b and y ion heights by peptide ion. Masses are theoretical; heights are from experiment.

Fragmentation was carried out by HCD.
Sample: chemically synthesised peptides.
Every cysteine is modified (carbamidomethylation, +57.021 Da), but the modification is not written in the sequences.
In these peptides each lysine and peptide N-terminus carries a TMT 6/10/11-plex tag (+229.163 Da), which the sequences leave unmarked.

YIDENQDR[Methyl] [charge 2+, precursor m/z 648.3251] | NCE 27
1. ion at 189.135, 999 y1
2. ion at 393.234, 260 b1
3. ion at 506.318, 170 b2
4. ion at 546.263, 230 y4
5. ion at 621.345, 809 b3
6. ion at 675.306, 799 y5
7. ion at 750.387, 180 b4
8. ion at 790.333, 150 y6
9. ion at 864.430, 60 b5
10. ion at 903.417, 150 y7
11. ion at 992.489, 80 b6
12. ion at 1107.516, 549 b7

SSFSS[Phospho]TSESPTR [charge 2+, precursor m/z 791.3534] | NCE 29
1. ion at 175.119, 400 y1
2. ion at 317.202, 250 b1
3. ion at 373.219, 230 y3
4. ion at 404.234, 120 b2
5. ion at 460.251, 999 y4
6. ion at 551.303, 160 b3
7. ion at 589.294, 110 y5
8. ion at 638.335, 80 b4
9. ion at 676.326, 140 y6
10. ion at 777.374, 440 y7
11. ion at 1122.455, 110 b8

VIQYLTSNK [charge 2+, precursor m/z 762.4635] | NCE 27
1. ion at 329.239, 999 b1
2. ion at 376.276, 230 y1
3. ion at 442.323, 639 b2
4. ion at 490.319, 190 y2
5. ion at 570.381, 480 b3
6. ion at 577.351, 290 y3
7. ion at 598.348, 10 y8^2
8. ion at 678.398, 490 y4
9. ion at 733.445, 420 b4
10. ion at 791.482, 400 y5
11. ion at 846.529, 270 b5
12. ion at 947.576, 110 b6
13. ion at 954.546, 300 y6
14. ion at 1034.608, 40 b7
15. ion at 1082.604, 300 y7
16. ion at 1148.651, 30 b8
17. ion at 1195.688, 380 y8

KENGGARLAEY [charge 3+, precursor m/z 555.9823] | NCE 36
1. ion at 182.081, 833 y1
2. ion at 294.218, 277 b1^2
3. ion at 358.739, 666 b2^2
4. ion at 415.760, 555 b3^2
5. ion at 444.271, 222 b4^2
6. ion at 472.782, 721 b5^2
7. ion at 508.300, 999 b6^2
8. ion at 586.351, 222 b7^2
9. ion at 651.346, 166 y5
10. ion at 722.383, 111 y6
11. ion at 742.933, 166 b10^2
12. ion at 779.405, 222 y7
13. ion at 836.426, 721 y8
14. ion at 950.469, 833 y9
15. ion at 1079.512, 666 y10

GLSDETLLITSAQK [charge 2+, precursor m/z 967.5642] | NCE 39
1. ion at 287.192, 529 b1
2. ion at 376.276, 999 y1
3. ion at 400.276, 450 b2
4. ion at 487.308, 340 b3
5. ion at 504.334, 450 y2
6. ion at 575.371, 280 y3
7. ion at 602.335, 929 b4
8. ion at 662.403, 380 y4
9. ion at 731.377, 400 b5
10. ion at 763.451, 559 y5
11. ion at 832.425, 569 b6
12. ion at 876.535, 320 y6
13. ion at 945.509, 749 b7
14. ion at 989.619, 260 y7
15. ion at 1058.593, 709 b8
16. ion at 1102.703, 100 y8
17. ion at 1171.677, 330 b9
18. ion at 1203.751, 100 y9
19. ion at 1272.725, 80 b10
20. ion at 1332.794, 90 y10
21. ion at 1359.757, 30 b11
22. ion at 1430.794, 30 b12
23. ion at 1447.821, 30 y11
24. ion at 1534.853, 50 y12
25. ion at 1558.853, 30 b13

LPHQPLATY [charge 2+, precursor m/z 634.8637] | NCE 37
1. ion at 182.081, 50 y1
2. ion at 283.129, 50 y2
3. ion at 343.254, 320 b1
4. ion at 353.216, 999 b4^2
5. ion at 354.166, 10 y3
6. ion at 401.742, 170 b5^2
7. ion at 440.307, 90 b2
8. ion at 458.284, 140 b6^2
9. ion at 493.803, 40 b7^2
10. ion at 564.303, 40 y5
11. ion at 577.366, 490 b3
12. ion at 705.424, 270 b4
13. ion at 915.561, 10 b6

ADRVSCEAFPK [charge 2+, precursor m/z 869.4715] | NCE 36
1. ion at 376.276, 272 y1
2. ion at 416.234, 136 b2
3. ion at 473.328, 999 y2
4. ion at 559.777, 91 b8^2
5. ion at 572.335, 91 b3
6. ion at 620.397, 136 y3
7. ion at 633.311, 363 b9^2
8. ion at 661.858, 545 y9^2
9. ion at 691.434, 136 y4
10. ion at 980.507, 45 y6
11. ion at 1047.509, 227 b7
12. ion at 1067.539, 45 y7
13. ion at 1118.546, 91 b8
14. ion at 1166.608, 91 y8
15. ion at 1265.615, 318 b9
16. ion at 1322.709, 45 y9

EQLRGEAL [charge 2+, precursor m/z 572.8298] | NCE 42
1. ion at 132.102, 400 y1
2. ion at 203.139, 340 y2
3. ion at 359.213, 480 b1
4. ion at 378.732, 400 b4^2
5. ion at 407.243, 90 b5^2
6. ion at 471.764, 569 b6^2
7. ion at 487.271, 999 b2
8. ion at 507.283, 150 b7^2
9. ion at 545.304, 120 y5
10. ion at 600.355, 480 b3
11. ion at 658.388, 100 y6
12. ion at 786.447, 270 y7
13. ion at 942.521, 20 b6